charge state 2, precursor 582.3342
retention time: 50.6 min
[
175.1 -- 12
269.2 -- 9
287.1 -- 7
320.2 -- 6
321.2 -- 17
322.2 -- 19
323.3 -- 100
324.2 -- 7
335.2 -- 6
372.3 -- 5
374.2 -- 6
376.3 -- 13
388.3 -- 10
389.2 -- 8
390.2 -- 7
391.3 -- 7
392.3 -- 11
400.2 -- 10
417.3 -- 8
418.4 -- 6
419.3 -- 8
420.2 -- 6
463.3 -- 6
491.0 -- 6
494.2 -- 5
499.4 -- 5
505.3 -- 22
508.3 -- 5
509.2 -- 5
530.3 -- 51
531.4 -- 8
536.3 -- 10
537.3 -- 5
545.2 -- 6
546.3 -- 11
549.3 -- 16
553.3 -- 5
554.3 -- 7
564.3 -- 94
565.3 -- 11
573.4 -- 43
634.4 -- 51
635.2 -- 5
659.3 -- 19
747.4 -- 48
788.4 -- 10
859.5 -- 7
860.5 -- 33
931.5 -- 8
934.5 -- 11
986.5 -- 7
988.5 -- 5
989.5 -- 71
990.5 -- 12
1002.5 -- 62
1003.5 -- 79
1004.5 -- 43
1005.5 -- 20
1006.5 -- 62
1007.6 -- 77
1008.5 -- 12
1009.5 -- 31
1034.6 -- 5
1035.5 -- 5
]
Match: [TMTpro]-AEEILER
Posterior probability: 95%
Chemical formula: C44[13C]7H87N11[15N]2O17
Share of listed intensity explained: 34%
Neutral mass: 1162.654 Da
Order taken from the database: none
Marked peaks: 175.1 is y1+ | 287.1 is y2-NH3+ | 321.2 is y5-H2O++ | 376.3 is b1+ | 400.2 is y3-NH3+ | 417.3 is y3+ | 505.3 is b2+ | 530.3 is y4+ | 531.4 is y4+ 13C | 573.4 is precursor-H2O++ | 634.4 is b3+ | 635.2 is b3+ 13C | 659.3 is y5+ | 747.4 is b4+ | 788.4 is y6+ | 860.5 is b5+ | 989.5 is b6+ | 990.5 is b6+ 13C

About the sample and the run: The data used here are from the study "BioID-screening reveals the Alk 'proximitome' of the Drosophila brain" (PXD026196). The sample material stems from Drosophila melanogaster. Conditions of this sample: material: larval brain; extract: streptavidin pull-down of biotinylated proteins. The digestion used trypsin. Measured on Orbitrap Fusion Lumos (CID). Fragments were measured at unit resolution, so match them within 0.5 m/z.